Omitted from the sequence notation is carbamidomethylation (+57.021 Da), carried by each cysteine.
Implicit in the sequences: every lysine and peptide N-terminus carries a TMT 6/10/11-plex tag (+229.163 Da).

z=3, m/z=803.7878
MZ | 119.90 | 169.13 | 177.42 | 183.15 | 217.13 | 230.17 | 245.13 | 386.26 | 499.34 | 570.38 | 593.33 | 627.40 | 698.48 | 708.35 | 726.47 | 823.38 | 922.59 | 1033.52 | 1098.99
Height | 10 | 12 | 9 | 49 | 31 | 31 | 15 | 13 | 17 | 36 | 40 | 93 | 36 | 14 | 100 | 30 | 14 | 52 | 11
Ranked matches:
#1 GVLAGVPVPFPIPIDDGCK | 99%
Mods: only the fixed ones
Theoretical neutral mass: 2408.3543 Da
Precursor mass error: -5.3 ppm
Protein match: NPC intracellular cholesterol transporter 2 (npc2, Q9DGJ3)
Position in protein: 76-94
Species: Danio rerio
Neutral mass: 2408.342 Da
Assignments: 593.33: y3 +GCK, 708.35: y4 +D, 823.38: y5 +D, 1033.52: y7 +PI, 386.26: b2 +GV, 499.34: b3 +L, 570.38: b4 +A, 627.40: b5 +G, 726.47: b6 +V, 922.59: b8 +PV, 698.48: a6, 217.13: internal-PF-28, 245.13: internal-PF, 230.17: tag ion

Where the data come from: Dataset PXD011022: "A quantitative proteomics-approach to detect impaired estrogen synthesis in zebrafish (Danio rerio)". Species: Danio rerio. Zebrafish were exposed for 21 days to the aromatase inhibitor fadrozole at 0, 0.1, 1 and 10 µg/L in a fish short-term reproduction assay to link aromatase inhibition with reproductive effects. Liver and gonad proteomes of each sex were quantified by TMT-6plex, with the dose groups and replicates pooled into one multiplexed run per tissue. Experimental condition: material: liver; time: 21 days exposure. Digestion was done with trypsin. Recorded on Q Exactive.